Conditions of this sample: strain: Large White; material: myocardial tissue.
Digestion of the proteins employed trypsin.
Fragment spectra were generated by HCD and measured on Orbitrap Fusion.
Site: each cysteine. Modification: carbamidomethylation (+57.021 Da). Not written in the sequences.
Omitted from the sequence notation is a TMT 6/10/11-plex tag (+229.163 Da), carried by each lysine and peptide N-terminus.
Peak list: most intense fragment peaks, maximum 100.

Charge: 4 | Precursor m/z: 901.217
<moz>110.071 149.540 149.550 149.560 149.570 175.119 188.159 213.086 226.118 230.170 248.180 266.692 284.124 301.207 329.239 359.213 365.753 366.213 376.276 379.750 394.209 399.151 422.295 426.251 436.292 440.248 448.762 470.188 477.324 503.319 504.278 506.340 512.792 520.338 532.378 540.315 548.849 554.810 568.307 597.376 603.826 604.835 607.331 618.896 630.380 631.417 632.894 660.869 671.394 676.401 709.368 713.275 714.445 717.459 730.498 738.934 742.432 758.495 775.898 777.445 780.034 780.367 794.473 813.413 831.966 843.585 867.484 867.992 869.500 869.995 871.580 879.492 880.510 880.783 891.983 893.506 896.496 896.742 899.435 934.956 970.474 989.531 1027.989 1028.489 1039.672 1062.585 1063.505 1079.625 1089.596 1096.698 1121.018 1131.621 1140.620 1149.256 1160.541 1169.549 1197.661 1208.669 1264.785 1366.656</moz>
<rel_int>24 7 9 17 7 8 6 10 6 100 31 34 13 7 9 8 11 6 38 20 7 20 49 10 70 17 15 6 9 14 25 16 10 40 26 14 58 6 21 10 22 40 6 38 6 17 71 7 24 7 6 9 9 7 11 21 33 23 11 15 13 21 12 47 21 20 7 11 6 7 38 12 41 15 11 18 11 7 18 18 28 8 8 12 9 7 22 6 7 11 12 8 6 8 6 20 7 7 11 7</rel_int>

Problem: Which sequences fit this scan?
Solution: GNKIPAGPAPDADAAGDSGASDEWVFDRK
Reliability: near certain, 99%

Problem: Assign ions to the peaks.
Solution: 213.086 is int. PD; 226.118 is int. PAG; 230.170 is tag ion; 266.692 is y(2)++; 284.124 is int. APD; 376.276 is y(1); 379.750 is b(3)++; 394.209 is int. PAGPA; 399.151 is int. PDAD; 436.292 is b(4)++; 470.188 is int. PDADA; 520.338 is b(6)++; 532.378 is y(2); 540.315 is y(6)++; 548.849 is b(7)++; 597.376 is b(8)++; 604.835 is y(7)++; 630.380 is y(3)-NH3; 632.894 is b(9)++; 730.498 is a(3); 738.934 is b(11)++; 758.495 is b(3); 777.445 is y(4)-NH3; 780.034 is y(20)+++; 780.367 is y(20)+++ 13C; 794.473 is y(4); 813.413 is y(12)++; 831.966 is b(13)++; 843.585 is a(4); 867.484 is b(14)++; 867.992 is b(14)++ 13C; 871.580 is b(4); 899.435 is y(14)++; 934.956 is y(15)++; 970.474 is y(16)++; 1027.989 is y(17)++; 1028.489 is y(17)++ 13C; 1039.672 is b(6); 1063.505 is y(18)++; 1079.625 is y(6); 1096.698 is b(7); 1121.018 is y(19)++; 1160.541 is y(20)-H2O++; 1169.549 is y(20)++; 1208.669 is y(7); 1264.785 is b(9)

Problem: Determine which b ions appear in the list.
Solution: b3, b4, b6, b7, b8, b9, b11, b13 and b14.

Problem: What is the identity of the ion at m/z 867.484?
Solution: m/z 867.484, ion b(14)++, the first 14 residues (GNKIPAGPAPDADA), charge 2+.

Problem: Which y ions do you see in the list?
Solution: y1, y2, y4, y6, y7, y12, y14, y15, y16, y17, y18, y19 and y20.